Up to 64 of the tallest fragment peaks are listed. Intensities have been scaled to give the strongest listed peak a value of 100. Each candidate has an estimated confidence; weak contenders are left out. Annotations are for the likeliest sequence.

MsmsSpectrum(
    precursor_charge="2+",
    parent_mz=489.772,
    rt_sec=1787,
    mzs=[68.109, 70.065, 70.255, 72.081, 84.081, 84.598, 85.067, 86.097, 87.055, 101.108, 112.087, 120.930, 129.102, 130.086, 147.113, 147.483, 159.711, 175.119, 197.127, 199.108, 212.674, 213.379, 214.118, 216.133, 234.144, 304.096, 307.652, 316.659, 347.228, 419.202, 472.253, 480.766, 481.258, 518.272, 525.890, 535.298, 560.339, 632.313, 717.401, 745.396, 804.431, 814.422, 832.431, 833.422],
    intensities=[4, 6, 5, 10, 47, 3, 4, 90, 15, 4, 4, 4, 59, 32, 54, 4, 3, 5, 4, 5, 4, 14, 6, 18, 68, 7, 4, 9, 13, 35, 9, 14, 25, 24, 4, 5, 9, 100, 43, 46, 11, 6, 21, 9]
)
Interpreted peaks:
  147.11 y1+ +K
  234.14 y2+ +S
  347.23 y3+ +L
  560.34 y5+ +VN
  419.20 b3+ +RFD
  518.27 b4+ +V
  632.31 b5+ +N
  316.66 b5++
  745.40 b6+ +L
  832.43 b7+ +S
  129.10 y1-H2O+
  130.09 y1-NH3+
  216.13 y2-H2O+
  804.43 y7-H2O+
  307.65 b5-H2O++
  814.42 b7-H2O+
  717.40 a6+
  480.77 p-H2O++
  481.26 p-NH3++
  214.12 int(VN)
  72.08 imm(V)
  84.08 imm(K-NH3)
  86.10 imm(L/I)
  87.06 imm(N)
  101.11 imm(K)
  112.09 imm(R-NH3)
Call: RFDVNLSK (very strong, 99%)
Formula: C43H71N13O13 | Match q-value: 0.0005 | Measured neutral mass: 977.529 Da | Order taken from the database: R1-D3

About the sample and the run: The analysed material came from Maribacter sp. MAR_2009_72. Experimental condition: strain: MAR_2009_72 (DSM 29384); material: cells; medium: HaHa_100V with 0.3 g/L casamino acids; treatment: galactose; dose: 2 g/L; time: harvest at OD600 0.25. Enzyme used for proteolysis: trypsin. The measurements used Q Exactive HF as the mass spectrometer and HCD for fragmentation.